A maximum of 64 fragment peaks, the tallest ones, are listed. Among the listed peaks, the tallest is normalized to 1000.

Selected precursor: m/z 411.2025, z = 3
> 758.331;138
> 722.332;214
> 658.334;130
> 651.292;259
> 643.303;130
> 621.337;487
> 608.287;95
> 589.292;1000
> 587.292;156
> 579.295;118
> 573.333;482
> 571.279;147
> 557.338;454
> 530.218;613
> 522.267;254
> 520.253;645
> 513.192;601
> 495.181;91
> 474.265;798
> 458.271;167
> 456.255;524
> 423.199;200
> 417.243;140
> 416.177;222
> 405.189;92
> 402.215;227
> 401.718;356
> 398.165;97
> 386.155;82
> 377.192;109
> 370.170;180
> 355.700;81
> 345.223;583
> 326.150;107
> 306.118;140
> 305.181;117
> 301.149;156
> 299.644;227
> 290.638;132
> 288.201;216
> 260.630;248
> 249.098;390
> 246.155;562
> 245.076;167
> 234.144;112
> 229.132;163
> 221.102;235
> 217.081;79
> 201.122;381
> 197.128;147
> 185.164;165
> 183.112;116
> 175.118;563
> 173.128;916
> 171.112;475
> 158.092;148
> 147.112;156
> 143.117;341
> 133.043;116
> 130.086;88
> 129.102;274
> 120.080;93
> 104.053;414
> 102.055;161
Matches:
1) KGDDNLDEVAR (99%)
Mods: none | Elemental formula: C49H82N16O21 | Theoretical neutral mass: 1230.5840 Da | Neutral mass: 1230.586 Da
Identified fragments: [(102.055, "imm. E"), (158.092, "y1-NH3"), (175.118, "y1"), (229.132, "y2-NH3"), (246.155, "y2"), (301.149, "b3"), (345.223, "y3"), (398.165, "b4-H2O"), (416.177, "b4"), (456.255, "y4-H2O"), (474.265, "y4"), (513.192, "b5-NH3"), (530.218, "b5"), (571.279, "y5-H2O"), (589.292, "y5"), (643.303, "b6"), (758.331, "b7")]

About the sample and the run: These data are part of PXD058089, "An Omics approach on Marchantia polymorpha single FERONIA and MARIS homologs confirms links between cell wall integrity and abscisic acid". The sample is from Marchantia polymorpha. Experimental condition: run type: fraction series; material: thallus with rhizoids; pooled conditions: Tak-1, Tak-2, Mpfer-1, Mpmri-1; extract: strong cation exchange fractionation; fraction: SCX fraction 6. Digestion protease: trypsin. The peptide ions were fragmented by HCD; the mass spectrometer was Q Exactive Plus.